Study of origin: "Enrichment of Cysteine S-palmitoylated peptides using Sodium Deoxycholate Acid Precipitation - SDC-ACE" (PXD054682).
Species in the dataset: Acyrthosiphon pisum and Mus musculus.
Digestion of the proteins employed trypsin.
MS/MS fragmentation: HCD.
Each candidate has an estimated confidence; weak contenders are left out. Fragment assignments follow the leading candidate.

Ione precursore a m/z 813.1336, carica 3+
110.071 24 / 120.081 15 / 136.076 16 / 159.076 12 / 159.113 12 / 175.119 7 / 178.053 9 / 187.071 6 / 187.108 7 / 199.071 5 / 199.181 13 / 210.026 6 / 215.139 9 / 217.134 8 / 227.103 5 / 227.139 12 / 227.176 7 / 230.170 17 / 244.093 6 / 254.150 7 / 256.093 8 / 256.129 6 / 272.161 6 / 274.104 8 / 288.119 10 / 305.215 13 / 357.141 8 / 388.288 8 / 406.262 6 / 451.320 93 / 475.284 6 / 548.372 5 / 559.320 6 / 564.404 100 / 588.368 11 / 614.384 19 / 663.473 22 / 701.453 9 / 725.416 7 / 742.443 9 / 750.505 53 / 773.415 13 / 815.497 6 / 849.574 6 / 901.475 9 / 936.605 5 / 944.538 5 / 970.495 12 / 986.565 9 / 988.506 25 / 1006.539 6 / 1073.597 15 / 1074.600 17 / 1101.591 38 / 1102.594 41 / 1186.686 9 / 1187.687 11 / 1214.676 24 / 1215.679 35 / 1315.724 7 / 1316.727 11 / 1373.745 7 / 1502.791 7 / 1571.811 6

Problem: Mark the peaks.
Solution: internal TG (159.076), internal SV-CO (159.113), internal GE (187.071), internal SV (187.108), internal IL-CO (199.181), internal TL (215.139), internal IL (227.176), internal DQ (244.093), internal LTG-H2O (254.150), internal GES-H2O (256.093), internal LTG (272.161), internal GES (274.104), internal TGE (288.119), whole tag (305.215), y1 (451.320), b5 (559.320), y2 (564.404), y3 (663.473), y4 (750.505), b7 (773.415), y5 (849.574), b8 (901.475), y6 (936.605), b9-H2O (970.495), b9 (988.506), a10 (1073.597), a10 M+1 (1074.600), b10 (1101.591), b10 M+1 (1102.594), a11 (1186.686), a11 M+1 (1187.687), b11 (1214.676), b11 M+1 (1215.679), b12 (1315.724), b12 M+1 (1316.727)

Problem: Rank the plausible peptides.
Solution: STTLRVDQSILTGESVSVIK(+304.21), probability 99%

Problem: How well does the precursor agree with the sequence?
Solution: Error in ppm: +1.2 (calculated m/z 813.1326).

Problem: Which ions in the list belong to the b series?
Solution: b5, b7, b8, b9, b10, b11 and b12.